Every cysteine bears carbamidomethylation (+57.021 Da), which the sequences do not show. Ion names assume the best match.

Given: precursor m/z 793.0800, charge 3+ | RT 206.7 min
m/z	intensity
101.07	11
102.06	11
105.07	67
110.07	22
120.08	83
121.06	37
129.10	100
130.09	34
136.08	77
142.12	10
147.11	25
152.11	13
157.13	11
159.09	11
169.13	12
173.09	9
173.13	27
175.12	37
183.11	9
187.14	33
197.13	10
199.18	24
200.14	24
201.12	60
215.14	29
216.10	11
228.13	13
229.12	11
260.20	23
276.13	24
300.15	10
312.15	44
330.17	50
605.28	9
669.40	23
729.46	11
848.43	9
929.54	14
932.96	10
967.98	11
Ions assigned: 147.11: y(1) +K; 260.20: y(2) +I; 729.46: y(6); 929.54: y(8) +AE; 967.98: y(17)++; 215.14: b(2) +LT; 330.17: b(3) +D; 129.10: y(1)-H2O; 130.09: y(1)-NH3; 197.13: b(2)-H2O; 312.15: b(3)-H2O; 187.14: a(2); 300.15: int(DLA); 101.07: imm(Q); 102.06: imm(E)
Suggested sequence: LTDLASQMAEM(+15.99)QLAELRAEIK
Reliability: uncertain, 60%
Lower-ranked matches: LTDLASQM(+15.99)AEMQLAELRAEIK, outside chance, 30%
Protein: SPATS2-like protein (SPATS2L, Q9NUQ6)
Position in protein: 299-319
Species: Homo sapiens
Measured neutral mass: 2376.218 Da

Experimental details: Species sampled: Homo sapiens. Sample conditions: material: primary fibroblasts; treatment: untreated control; extract: nuclear protein fraction; method: LC-MS/MS Q Exactive, data-dependent, label-free. Digestion of the proteins employed trypsin. Fragmentation was done with HCD.